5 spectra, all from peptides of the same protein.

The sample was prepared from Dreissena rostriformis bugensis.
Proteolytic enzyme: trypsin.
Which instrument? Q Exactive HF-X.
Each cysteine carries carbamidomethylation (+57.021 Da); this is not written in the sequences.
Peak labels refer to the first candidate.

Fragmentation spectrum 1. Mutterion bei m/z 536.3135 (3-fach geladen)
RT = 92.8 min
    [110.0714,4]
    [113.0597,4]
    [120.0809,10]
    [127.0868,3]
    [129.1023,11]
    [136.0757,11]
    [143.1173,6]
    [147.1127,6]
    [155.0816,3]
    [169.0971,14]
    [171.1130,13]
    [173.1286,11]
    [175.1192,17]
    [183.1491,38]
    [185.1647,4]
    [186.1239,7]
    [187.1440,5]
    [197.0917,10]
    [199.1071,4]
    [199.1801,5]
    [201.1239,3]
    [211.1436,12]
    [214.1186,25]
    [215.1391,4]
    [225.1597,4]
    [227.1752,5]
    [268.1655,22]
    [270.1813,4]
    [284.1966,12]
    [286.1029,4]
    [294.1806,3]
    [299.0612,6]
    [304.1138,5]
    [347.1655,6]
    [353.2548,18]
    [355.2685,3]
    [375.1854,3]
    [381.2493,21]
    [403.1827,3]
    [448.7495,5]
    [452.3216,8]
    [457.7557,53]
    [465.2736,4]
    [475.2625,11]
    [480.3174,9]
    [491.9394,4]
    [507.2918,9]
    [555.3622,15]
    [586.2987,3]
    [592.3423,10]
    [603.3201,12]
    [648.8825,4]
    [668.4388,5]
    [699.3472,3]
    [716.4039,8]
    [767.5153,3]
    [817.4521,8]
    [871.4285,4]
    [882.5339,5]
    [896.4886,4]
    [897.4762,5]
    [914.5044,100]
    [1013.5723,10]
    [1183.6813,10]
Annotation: y1+ +R at 175.1192 | y3+ +GD at 347.1655 | y4+ +K at 475.2625 | y5+ +Q at 603.3201 | y6+ +I at 716.4039 | y7+ +T at 817.4521 | y8+ +P at 914.5044 | y8++ at 457.7557 | y9+ +V at 1013.5723 | y9++ at 507.2918 | y11+ +GL at 1183.6813 | y11++ at 592.3423 | y12++ +L at 648.8825 | y13+++ +P at 465.2736 | b2+ +VN at 214.1186 | y5-NH3+ at 586.2987 | y8-H2O+ at 896.4886 | y8-NH3+ at 897.4762 | y8-H2O++ at 448.7495 | b2-NH3+ at 197.0917 | a2+ at 186.1239 | int(LG-CO) at 143.1173 | int(LG) at 171.1130 | int(PL-CO) at 183.1491 | int(TI-CO) at 187.1440 | int(PT) at 199.1071 | int(PL) at 211.1436 | int(TI) at 215.1391 | int(PLG) at 268.1655 | int(GLV) at 270.1813 | int(LGL) at 284.1966 | int(PLGL) at 381.2493 | int(PLGLV) at 480.3174
Candidate sequences: {"VNPLGLVPTIQKGDR": 0.99}

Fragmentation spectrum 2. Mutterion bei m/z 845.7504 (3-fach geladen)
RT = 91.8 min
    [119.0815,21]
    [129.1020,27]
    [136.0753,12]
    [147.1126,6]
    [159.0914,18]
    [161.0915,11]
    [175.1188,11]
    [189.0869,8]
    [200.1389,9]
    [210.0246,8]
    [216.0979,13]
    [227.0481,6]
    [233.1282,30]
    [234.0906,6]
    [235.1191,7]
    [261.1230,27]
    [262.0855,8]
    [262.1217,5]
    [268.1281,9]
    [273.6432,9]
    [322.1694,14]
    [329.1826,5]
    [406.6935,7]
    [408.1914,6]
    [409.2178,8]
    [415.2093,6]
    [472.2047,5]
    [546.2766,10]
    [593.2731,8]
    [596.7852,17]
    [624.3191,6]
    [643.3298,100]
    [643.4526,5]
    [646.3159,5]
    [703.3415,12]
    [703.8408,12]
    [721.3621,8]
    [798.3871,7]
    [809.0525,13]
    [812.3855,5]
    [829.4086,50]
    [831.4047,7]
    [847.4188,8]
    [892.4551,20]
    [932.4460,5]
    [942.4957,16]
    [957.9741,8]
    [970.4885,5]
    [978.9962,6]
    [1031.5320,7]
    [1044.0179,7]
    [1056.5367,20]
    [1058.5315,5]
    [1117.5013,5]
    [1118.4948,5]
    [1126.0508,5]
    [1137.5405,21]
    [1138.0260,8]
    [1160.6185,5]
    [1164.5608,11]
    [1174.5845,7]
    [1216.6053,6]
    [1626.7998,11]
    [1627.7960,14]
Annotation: y1+ +R at 175.1188 | y3+ +AY at 409.2178 | y4+ +H at 546.2766 | y4++ at 273.6432 | y5+ +P at 643.3298 | y5++ at 322.1694 | y6+ +W at 829.4086 | y6++ at 415.2093 | y7+ +I at 942.4957 | y8+ +N at 1056.5367 | y14+ at 1626.7998 | y18++ at 970.4885 | y19++ +F at 1044.0179 | b2+ +TS at 189.0869 | y6-NH3+ at 812.3855 | y6-NH3++ at 406.6935 | b3-H2O+ at 268.1281 | a2+ at 161.0915 | int(AK) at 200.1389 | int(PY-CO) at 233.1282 | int(PH) at 235.1191 | int(PY) at 261.1230 | int(PYF) at 408.1914 | int(PSTAD) at 472.2047 | int(PYFGGA) at 593.2731 | imm Y at 136.0753 | imm W at 159.0914 | y14+ isotope at 1627.7960
Candidate sequences: {"TSPYFGGAKPSTADVNIWPHAYR": 0.99}

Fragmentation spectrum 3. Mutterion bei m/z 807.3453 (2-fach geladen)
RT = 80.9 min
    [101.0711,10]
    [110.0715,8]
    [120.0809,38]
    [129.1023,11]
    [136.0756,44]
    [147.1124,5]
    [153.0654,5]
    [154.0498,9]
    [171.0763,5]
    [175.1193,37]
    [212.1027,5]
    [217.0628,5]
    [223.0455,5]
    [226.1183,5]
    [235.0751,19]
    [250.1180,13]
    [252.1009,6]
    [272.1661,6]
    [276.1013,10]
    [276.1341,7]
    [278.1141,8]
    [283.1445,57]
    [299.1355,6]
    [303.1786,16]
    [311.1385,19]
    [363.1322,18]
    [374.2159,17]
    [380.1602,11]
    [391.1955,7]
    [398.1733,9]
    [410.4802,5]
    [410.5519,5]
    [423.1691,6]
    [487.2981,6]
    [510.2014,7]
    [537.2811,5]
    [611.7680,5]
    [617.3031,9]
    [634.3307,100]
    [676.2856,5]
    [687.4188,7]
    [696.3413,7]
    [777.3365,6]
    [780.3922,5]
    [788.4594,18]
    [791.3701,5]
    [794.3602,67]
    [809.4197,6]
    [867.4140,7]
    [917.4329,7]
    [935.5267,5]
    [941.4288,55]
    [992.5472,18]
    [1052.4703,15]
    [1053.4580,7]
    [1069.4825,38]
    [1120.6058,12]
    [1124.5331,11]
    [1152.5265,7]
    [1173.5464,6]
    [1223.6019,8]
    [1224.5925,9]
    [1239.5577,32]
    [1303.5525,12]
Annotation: y1+ +R at 175.1193 | y2+ +Q at 303.1786 | y3+ +A at 374.2159 | y4+ +Y at 537.2811 | y5+ +P at 634.3307 | y6+ +C at 794.3602 | y7+ +F at 941.4288 | y8+ +Q at 1069.4825 | y10+ +SM[Oxidation] at 1303.5525 | b2+ +FY at 311.1385 | b3+ +S at 398.1733 | y5-NH3+ at 617.3031 | y6-NH3+ at 777.3365 | y8-NH3+ at 1052.4703 | y9-CH4SO+ at 1152.5265 | y10-CH4SO+ at 1239.5577 | b3-H2O+ at 380.1602 | a2+ at 283.1445 | int(SM[Oxidation]-H2O) at 217.0628 | int(SM[Oxidation]) at 235.0751 | int(M[Oxidation]Q) at 276.1013 | int(QF) at 276.1341 | int(SM[Oxidation]Q) at 363.1322 | int(M[Oxidation]QF) at 423.1691 | int(SM[Oxidation]QF) at 510.2014 | imm Q at 101.0711 | imm F at 120.0809 | imm Y at 136.0756
Candidate sequences: {"FYSM[Oxidation]QFCPYAQR": 0.99}

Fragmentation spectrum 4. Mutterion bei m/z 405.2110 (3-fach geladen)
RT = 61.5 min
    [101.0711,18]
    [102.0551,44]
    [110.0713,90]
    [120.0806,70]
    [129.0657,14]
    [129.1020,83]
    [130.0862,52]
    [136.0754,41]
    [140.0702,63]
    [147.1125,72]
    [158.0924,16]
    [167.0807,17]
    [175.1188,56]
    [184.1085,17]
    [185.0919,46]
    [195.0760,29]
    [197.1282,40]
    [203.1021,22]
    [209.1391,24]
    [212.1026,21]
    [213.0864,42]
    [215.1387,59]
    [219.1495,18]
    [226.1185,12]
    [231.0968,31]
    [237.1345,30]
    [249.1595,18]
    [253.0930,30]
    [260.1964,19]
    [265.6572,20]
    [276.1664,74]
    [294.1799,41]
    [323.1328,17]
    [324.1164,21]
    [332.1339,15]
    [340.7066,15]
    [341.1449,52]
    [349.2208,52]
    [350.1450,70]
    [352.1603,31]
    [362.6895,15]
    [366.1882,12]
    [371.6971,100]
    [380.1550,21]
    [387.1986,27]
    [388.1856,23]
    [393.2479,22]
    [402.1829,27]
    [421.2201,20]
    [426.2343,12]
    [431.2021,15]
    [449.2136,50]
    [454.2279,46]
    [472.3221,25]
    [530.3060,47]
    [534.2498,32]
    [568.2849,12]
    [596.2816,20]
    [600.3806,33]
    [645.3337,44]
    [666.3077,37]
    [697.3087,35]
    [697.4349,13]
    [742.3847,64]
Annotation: y1+ +K at 147.1125 | y2+ +F at 294.1799 | y3+ +V at 393.2479 | y3++ at 197.1282 | y4+ +H at 530.3060 | y4++ at 265.6572 | y5+ +D at 645.3337 | y6+ +P at 742.3847 | y6++ at 371.6971 | y1-H2O+ at 129.1020 | y1-NH3+ at 130.0862 | y6-H2O++ at 362.6895 | b2-H2O+ at 212.1026 | b2-NH3+ at 213.0864 | b3-H2O+ at 341.1449 | b4-H2O+ at 454.2279 | b6-H2O+ at 666.3077 | b7-H2O++ at 402.1829 | a1+ at 101.0711 | int(TE-CO) at 203.1021 | int(HV-CO) at 209.1391 | int(TE) at 231.0968 | int(HV) at 237.1345 | int(DH) at 253.0930 | int(PDH) at 350.1450 | int(DHV) at 352.1603 | int(PDHV) at 449.2136 | int(PDHVF) at 596.2816 | imm E at 102.0551 | imm H at 110.0713 | imm F at 120.0806
Candidate sequences: {"QTEIPDHVFK": 0.99}

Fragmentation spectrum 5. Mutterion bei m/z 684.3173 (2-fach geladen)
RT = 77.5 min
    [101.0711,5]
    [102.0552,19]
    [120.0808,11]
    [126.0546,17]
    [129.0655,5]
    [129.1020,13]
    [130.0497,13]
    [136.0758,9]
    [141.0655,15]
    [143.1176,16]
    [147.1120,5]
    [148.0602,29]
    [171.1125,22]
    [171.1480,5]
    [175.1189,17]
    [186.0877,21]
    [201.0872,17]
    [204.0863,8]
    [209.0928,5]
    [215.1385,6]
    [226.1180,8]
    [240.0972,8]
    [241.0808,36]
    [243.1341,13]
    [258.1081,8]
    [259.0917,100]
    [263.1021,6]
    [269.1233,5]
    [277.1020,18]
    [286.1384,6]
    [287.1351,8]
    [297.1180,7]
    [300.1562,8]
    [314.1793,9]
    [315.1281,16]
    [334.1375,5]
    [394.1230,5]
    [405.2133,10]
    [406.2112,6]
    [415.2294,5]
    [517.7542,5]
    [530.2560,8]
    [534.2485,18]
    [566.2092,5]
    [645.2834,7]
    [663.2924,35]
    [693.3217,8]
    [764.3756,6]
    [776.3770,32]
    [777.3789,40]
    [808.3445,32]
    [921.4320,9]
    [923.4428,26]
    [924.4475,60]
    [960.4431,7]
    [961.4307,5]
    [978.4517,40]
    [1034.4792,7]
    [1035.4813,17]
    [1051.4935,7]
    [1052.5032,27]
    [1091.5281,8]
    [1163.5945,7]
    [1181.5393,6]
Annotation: y1+ +E at 148.0602 | y2+ +E at 277.1020 | b3+ +NKA at 314.1793 | b4+ +T at 415.2294 | b5+ +D at 530.2560 | b6+ +Y at 693.3217 | b7+ +D at 808.3445 | b8+ +I at 921.4320 | b9+ +G at 978.4517 | b10+ +L at 1091.5281 | y1-H2O+ at 130.0497 | y2-H2O+ at 259.0917 | b2-NH3+ at 226.1180 | b9-H2O+ at 960.4431 | b9-NH3+ at 961.4307 | int(DIG) at 286.1384 | int(GLE) at 300.1562 | int(DYD) at 394.1230 | imm E at 102.0552 | imm Y at 136.0758
Candidate sequences: {"NKATDYDIGLEE": 0.99}

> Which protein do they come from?
Glutathione S-transferase omega (DPMN_173257, A0A9D4E335, Dreissena polymorpha).

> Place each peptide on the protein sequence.
FYSMQFCPYAQR (24-35), VNPLGLVPTIQKGDR (65-79), TSPYFGGAKPSTADVNIWPHAYR (157-179), QTEIPDHVFK (216-225), NKATDYDIGLEE (233-244).

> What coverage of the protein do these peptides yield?
Coverage = 72/244 residues = 30%.